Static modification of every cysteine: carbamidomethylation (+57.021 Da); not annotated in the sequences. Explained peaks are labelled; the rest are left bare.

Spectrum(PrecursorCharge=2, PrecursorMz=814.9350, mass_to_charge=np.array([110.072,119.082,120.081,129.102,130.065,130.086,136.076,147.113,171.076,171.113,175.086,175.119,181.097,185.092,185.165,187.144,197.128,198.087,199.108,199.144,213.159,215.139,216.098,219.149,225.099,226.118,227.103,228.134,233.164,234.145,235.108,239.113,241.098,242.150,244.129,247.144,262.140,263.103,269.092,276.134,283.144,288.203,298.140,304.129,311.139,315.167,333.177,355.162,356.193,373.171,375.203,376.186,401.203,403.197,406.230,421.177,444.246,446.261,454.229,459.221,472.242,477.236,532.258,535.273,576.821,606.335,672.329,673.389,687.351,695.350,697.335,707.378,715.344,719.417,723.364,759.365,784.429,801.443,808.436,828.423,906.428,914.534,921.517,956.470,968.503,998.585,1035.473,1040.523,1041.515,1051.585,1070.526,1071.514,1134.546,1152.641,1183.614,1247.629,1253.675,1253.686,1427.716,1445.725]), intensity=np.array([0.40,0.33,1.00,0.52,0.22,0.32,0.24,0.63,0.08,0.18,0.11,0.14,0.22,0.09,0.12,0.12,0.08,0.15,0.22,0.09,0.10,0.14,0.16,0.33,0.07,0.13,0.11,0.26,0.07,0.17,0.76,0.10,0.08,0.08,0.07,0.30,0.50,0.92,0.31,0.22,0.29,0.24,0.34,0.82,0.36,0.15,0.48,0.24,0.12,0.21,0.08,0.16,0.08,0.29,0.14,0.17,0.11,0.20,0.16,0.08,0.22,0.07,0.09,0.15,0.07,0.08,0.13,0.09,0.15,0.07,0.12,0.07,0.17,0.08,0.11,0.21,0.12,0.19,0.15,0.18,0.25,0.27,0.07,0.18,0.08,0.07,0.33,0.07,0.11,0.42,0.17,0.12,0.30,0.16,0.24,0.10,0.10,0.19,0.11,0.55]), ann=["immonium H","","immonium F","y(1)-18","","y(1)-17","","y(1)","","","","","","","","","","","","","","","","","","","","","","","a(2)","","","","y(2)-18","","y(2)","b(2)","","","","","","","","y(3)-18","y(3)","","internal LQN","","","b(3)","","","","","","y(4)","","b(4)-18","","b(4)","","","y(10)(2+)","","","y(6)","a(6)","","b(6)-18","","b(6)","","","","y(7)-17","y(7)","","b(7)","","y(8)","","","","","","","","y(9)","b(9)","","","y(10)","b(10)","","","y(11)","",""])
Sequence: DFLTTHLQNLLADK (near certain)
Formula: C73H117N19O23 | Calculated mass: 1627.8570 Da | Precursor error: -0.9 ppm | Bond coverage: 12 of 13 | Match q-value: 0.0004 | Measured neutral mass: 1627.855 Da | Order not shown by the fragments: D1-F2

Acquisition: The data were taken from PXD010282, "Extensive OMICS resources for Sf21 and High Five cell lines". The study's record names Spodoptera frugiperda and Trichoplusia ni. Experimental condition: strain: Sf21; material: cells; extract: tryptic peptides, high pH reversed-phase prefractionated; method: MaxQuant Andromeda peak list, HCD FTMS. Digested with trypsin. Fragment m/z values are singly charged equivalents where a charge could be assigned, and as recorded otherwise.